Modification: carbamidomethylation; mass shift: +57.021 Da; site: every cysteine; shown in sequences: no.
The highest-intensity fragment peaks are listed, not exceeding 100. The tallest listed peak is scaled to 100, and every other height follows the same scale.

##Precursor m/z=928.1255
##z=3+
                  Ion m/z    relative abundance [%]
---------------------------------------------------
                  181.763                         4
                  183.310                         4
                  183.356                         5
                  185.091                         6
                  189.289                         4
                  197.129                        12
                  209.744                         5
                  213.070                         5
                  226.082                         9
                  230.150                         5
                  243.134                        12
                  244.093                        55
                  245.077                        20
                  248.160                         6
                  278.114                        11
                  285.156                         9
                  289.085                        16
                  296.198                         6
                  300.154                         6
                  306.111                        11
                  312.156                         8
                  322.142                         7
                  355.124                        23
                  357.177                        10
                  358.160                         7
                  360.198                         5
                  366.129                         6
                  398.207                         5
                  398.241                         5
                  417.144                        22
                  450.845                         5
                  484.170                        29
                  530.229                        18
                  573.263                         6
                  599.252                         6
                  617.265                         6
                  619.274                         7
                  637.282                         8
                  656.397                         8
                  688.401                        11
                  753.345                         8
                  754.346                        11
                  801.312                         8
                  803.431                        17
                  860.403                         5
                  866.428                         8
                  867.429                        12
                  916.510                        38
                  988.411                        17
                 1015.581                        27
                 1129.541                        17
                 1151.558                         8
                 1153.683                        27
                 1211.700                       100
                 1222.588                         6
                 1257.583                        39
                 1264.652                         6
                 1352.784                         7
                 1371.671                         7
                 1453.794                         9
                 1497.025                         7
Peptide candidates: {"[+42.0106]-MDQLSDSYALYNQPVVIDNGSGIIK": "90%"}
Modifications: acetylation on the N-terminus
Elemental formula: C122H192N30O42S
Error: +0.6 ppm
Share of listed intensity explained: 38%
Backbone bonds with an ion: 10 of 24
Observed mass: 2781.355 Da
Order not shown by the fragments: M1-D2, D6-Y11, N12-Q13, P14-V15, N19-K25
Annotated peaks: 289.085 -> b2; 296.198 -> internal PVV; 322.142 -> internal SYA; 357.177 -> internal DQL; 366.129 -> internal DSY; 417.144 -> b3; 530.229 -> b4; 599.252 -> b5-H2O; 617.265 -> b5; 688.401 -> y7; 801.312 -> b7-H2O; 803.431 -> y8; 916.510 -> y9; 1015.581 -> y10; 1211.700 -> y12; 1453.794 -> y14

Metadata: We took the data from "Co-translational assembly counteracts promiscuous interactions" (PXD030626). Sample: Saccharomyces cerevisiae. Experimental condition: material: affinity pull-down eluate. The protease used was trypsin. Measurements were performed with Orbitrap Fusion Lumos as the instrument. Where isotope peaks gave a fragment's charge, it was converted to its singly charged m/z.